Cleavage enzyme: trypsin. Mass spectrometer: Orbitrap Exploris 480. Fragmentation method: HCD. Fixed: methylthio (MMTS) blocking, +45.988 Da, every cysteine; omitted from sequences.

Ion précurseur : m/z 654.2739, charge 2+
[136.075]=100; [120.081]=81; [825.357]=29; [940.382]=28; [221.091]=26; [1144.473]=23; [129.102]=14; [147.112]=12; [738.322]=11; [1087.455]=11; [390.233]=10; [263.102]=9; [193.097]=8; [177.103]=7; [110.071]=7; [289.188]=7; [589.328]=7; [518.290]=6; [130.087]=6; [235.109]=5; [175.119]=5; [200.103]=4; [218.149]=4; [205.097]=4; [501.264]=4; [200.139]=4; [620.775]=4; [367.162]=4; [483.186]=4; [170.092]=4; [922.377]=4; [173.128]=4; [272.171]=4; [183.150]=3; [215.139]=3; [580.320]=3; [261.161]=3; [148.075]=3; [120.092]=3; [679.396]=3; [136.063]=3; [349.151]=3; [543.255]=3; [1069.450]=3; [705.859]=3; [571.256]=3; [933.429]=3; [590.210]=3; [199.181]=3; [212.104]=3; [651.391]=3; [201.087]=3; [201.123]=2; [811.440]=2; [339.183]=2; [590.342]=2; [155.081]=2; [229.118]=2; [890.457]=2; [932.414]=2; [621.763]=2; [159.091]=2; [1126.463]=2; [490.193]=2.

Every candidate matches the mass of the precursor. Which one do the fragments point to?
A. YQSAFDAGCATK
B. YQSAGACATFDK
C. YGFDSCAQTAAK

YGFDSCAQTAAK, option C. Matching the b and y ions to the spectrum gives 2 for A, 2 for B and 13 for C.

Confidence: 99%
Ions assigned:
120.081,immonium F
129.102,y1-H2O
130.087,y1-NH3
136.075,immonium Y
147.112,y1
177.103,int. GF-CO
193.097,a2
200.103,int. AQ
200.139,y2-H2O
201.123,y2-NH3
205.097,int. GF
218.149,y2
221.091,b2
235.109,int. FD-CO
263.102,int. FD
289.188,y3
390.233,y4
483.186,b4
501.264,y5-NH3
518.290,y5
589.328,y6
738.322,y7
825.357,y8
922.377,y9-H2O
940.382,y9
1069.450,y10-H2O
1087.455,y10
1126.463,y11-H2O
1144.473,y11